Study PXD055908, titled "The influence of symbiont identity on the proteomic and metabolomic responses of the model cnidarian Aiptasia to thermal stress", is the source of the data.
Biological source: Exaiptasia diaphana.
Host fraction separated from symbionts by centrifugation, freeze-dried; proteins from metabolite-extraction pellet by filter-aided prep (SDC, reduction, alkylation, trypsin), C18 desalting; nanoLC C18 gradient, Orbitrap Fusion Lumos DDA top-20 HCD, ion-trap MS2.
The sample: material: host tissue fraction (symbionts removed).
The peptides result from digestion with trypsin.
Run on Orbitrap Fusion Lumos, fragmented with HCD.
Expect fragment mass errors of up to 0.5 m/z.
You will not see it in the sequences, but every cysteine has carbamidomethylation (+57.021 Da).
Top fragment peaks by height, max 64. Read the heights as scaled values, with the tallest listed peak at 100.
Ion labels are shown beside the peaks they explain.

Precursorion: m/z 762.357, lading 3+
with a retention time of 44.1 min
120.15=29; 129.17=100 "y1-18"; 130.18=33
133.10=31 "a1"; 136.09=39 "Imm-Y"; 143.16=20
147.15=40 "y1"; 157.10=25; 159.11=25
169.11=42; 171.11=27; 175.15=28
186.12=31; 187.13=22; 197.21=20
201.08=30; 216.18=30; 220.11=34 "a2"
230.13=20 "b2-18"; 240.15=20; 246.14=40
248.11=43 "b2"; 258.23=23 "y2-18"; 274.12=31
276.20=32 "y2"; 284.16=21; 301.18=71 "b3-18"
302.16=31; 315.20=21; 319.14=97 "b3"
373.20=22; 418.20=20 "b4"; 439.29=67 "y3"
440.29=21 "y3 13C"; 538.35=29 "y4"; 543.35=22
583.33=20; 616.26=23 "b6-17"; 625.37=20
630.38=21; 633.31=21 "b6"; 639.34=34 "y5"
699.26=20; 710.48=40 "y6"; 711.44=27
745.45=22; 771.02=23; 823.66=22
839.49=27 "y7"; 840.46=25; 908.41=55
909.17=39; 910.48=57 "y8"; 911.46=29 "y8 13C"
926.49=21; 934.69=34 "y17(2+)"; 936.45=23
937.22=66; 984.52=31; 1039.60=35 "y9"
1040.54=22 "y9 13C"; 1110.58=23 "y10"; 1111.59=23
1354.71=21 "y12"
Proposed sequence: CSAVNTIGKDEAEAEATVYEK 0.99
Chemical formula: C95H153N25O38S
Calculated mass: 2284.0529 Da
Matched intensity: 50%
Order not fixed by the main ion series: C1-S2, N5-T6, I7-K9, D10-E11